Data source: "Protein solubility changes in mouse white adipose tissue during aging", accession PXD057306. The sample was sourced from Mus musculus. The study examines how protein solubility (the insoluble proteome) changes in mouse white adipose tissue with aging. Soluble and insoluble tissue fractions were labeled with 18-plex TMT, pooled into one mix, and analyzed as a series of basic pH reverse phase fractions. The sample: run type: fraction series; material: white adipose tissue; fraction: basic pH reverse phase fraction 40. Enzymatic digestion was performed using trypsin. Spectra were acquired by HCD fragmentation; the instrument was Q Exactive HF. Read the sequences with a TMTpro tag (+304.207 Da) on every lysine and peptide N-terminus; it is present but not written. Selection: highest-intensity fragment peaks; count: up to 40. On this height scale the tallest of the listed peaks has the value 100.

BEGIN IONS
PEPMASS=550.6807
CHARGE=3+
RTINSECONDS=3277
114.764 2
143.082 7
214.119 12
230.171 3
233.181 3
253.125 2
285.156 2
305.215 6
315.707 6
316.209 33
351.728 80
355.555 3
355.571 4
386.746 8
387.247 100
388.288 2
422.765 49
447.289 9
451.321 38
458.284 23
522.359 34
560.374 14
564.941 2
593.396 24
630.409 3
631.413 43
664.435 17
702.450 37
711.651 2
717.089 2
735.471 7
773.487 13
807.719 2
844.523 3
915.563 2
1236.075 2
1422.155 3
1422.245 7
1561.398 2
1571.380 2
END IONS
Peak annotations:
y1: 451.321
y2: 522.359
y3: 593.396
y4: 664.435
y5: 735.471
b2: 447.289
b3: 560.374
b4: 631.413
b5: 702.450
b6: 773.487
b7: 844.523
b8: 915.563
AAA internal: 214.119
AAAA internal: 285.156
tag ion: 305.215
Match: AAIAAAAAAAAAK - confident
PTMs: only the fixed ones | Chemical formula: C61[13C]14H130N16[15N]4O20 | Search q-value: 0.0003 | Protein: Large ribosomal subunit protein eL14 (Rpl14, Q9CR57)